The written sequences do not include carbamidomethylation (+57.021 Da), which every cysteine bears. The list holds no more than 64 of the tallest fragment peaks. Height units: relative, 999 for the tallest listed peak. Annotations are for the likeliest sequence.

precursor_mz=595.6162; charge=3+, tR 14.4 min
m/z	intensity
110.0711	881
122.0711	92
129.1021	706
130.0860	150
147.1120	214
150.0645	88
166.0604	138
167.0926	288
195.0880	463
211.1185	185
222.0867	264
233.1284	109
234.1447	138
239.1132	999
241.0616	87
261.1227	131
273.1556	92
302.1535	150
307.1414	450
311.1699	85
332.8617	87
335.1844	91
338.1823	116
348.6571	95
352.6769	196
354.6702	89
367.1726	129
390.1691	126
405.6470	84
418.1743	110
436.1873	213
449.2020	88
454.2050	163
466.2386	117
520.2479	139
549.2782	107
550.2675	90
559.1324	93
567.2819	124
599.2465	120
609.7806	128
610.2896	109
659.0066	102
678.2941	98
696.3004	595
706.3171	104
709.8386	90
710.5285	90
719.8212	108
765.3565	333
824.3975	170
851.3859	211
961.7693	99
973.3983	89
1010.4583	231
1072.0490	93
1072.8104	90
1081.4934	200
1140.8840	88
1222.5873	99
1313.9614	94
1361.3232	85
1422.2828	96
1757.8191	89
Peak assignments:
mz,ion
110.0711,imm. H
129.1021,y1-H2O
130.0860,y1-NH3
147.1120,y1
211.1185,a2
233.1284,int(PY-CO)
239.1132,b2
261.1227,int(PY)
307.1414,y2
338.1823,int(SIH)
348.6571,y5++
352.6769,b6++
367.1726,b3
418.1743,y3-H2O
436.1873,y3
454.2050,b4
466.2386,int(HQSI)
549.2782,b5-H2O
550.2675,b5-NH3
567.2819,b5
599.2465,y4
609.7806,y10++
678.2941,y5-H2O
696.3004,y5
709.8386,y12++
765.3565,y13-NH3++
824.3975,y6
1010.4583,y8
1081.4934,y9
Match: THQSIHAGEKPYECK, confident
Mods: only the fixed ones
Precursor error: -2.5 ppm
Explained intensity: 63%
Residues whose order the peaks leave open: T1-H2, G8-E9

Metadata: Fragmentation mode: HCD. Source: synthetic peptides.